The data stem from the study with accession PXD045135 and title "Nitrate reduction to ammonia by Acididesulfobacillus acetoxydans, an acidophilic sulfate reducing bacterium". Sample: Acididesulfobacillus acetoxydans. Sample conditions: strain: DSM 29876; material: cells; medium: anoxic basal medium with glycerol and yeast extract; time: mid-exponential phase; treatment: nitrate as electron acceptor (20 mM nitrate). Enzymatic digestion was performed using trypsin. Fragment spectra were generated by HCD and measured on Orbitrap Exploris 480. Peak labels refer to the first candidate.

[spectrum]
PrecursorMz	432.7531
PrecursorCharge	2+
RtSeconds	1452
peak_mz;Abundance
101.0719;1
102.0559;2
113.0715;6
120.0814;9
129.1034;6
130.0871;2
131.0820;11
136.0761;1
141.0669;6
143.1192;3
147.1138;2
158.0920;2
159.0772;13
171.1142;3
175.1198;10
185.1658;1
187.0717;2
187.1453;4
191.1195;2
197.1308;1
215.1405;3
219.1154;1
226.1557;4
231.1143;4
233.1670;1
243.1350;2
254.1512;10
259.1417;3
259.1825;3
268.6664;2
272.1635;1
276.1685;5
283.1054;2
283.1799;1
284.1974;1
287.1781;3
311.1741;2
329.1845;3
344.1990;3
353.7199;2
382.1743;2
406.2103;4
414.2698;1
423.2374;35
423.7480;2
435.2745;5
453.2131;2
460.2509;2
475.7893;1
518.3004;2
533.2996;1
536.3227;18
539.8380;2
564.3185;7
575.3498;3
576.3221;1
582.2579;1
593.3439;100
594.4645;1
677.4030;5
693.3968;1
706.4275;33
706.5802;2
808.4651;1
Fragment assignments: y1 +R 175.1198; y2 +T 276.1685; y3 +F 423.2374; y4 +I 536.3227; y4^2 268.6664; y5 +G 593.3439; y6 +L 706.4275; y6^2 353.7199; b2 +GT 159.0772; b3 +L 272.1635; b4 +G 329.1845; y1-NH3 158.0920; y2-NH3 259.1417; y3-NH3 406.2103; y5-NH3 576.3221; b2-H2O 141.0669; b3-H2O 254.1512; b4-H2O 311.1741; a2 131.0820; parent-H2O^2 423.7480; internal LG-CO 143.1192; internal LG 171.1142; internal TL-CO 187.1453; internal TL-H2O 197.1308; internal TL 215.1405; internal LGI 284.1974; imm(F) 120.0814
Top hit: GTLGIFTR (99%)
Modifications: none | Matched intensity: 76% | Bonds covered: 6 of 7 | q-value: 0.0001 | Taxon: Acididesulfobacillus acetoxydans | Measured neutral mass: 863.492 Da